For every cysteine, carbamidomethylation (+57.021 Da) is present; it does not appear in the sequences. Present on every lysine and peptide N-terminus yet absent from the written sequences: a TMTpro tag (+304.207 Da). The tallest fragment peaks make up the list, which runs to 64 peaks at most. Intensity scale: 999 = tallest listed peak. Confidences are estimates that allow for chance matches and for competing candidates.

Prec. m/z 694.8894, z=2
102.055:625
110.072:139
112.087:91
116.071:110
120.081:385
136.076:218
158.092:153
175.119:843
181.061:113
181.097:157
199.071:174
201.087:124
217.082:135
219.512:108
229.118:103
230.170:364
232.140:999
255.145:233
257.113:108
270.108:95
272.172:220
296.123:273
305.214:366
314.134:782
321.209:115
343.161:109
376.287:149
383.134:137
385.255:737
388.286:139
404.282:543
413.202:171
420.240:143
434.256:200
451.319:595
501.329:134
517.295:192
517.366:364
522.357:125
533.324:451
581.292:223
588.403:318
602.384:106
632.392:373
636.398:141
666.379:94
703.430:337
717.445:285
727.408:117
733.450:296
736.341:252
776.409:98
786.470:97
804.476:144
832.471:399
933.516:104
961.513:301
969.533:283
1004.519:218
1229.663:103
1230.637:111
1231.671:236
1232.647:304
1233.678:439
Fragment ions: 175.119 y1, 272.172 y2, 385.255 y3, 727.408 y6, 969.533 y8, 420.240 b1, 533.324 b2, 776.409 b4, 1004.519 b6, 158.092 y1-NH3, 255.145 y2-NH3, 343.161 internal-NLD, 102.055 immonium E, 112.087 immonium R-NH3, 305.214 tag ion
Likeliest peptide: DIENLDLPR (high)
Modified residues: only the fixed ones
Calculated mass: 1387.7632 Da
Mass error: +0.8 ppm
Precursor neutral mass: 1387.764 Da
Order taken from the database: L5-D6

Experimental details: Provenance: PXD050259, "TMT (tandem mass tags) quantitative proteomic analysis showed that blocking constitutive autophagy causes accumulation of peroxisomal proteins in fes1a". Source organism: Arabidopsis thaliana. Experimental condition: material: seedlings; medium: MS solid medium. Peptides were generated by digestion with trypsin. MS2 spectra: HCD, acquired on Q Exactive HF.